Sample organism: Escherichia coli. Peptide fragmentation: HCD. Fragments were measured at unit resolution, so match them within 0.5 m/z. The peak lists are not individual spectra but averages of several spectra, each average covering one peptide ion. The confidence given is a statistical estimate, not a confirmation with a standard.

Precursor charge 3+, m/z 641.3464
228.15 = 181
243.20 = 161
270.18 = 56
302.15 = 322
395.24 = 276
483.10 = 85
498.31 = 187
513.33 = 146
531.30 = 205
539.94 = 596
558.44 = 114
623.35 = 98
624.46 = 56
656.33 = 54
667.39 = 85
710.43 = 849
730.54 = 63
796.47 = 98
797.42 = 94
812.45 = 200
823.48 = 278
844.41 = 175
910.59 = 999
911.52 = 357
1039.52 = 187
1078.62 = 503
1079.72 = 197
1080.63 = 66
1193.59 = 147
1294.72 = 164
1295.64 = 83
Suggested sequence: GLMLNVTDPASIESVL[+6.0201]EK
ID confidence: very likely, 90%
Formula: C77[13C]6H142N20O29S; Calculated mass: 1921.0174 Da; Backbone bonds with an ion: 8 of 17; Species: Escherichia coli
Peak annotations: y_3 +L[+6.0201]EK (395.24) | y_6 +ESV (710.43) | y_7 +I (823.48) | y_8 +S (910.59) | y_10 +PA (1078.62) | y_10++ (539.94) | y_11 +D (1193.59) | y_12 +T (1294.72) | b_3 +GLM (302.15) | b_8 (844.41) | y_10-NH3++ or y_10-H2O++ (531.30) | y_8 isotope (911.52) | y_10 isotope (1079.72) | y_12 isotope (1295.64)